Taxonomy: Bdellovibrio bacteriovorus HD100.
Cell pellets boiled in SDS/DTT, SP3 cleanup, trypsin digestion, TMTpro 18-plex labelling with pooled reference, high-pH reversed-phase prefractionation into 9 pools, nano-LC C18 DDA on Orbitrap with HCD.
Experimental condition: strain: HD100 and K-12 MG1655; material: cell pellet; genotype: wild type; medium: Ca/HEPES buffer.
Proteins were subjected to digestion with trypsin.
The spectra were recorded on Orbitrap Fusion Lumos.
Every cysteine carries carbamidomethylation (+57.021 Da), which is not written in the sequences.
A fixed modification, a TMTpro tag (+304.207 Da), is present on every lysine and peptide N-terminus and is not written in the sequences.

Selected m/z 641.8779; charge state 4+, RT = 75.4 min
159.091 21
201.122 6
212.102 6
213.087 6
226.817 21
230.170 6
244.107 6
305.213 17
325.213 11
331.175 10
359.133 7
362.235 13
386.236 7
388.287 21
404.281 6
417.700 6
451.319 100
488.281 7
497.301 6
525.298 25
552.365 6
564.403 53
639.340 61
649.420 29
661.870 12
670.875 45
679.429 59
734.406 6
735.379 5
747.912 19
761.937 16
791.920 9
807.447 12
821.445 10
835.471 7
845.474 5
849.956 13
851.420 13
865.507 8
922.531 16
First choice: VVNATADKDFFVPTK (0.90)
PTMs: only the fixed ones
Formula: C100[13C]21H193N21[15N]6O32
Precursor error: -0.3 ppm
Bond coverage: 6 of 14
From protein: Fibrinogen C-terminal domain-containing protein (Bd2581, Q6MK33)
Residues: 46-60
Species: Bdellovibrio bacteriovorus
Observed mass: 2563.482 Da
Order not fixed by the main ion series: V2-D9, F11-V12
Marked peaks:
451.319  y1
649.420  y3
305.213  whole tag
761.937  b9++
325.213  y3++
835.471  b10++
404.281  b1
552.365  y2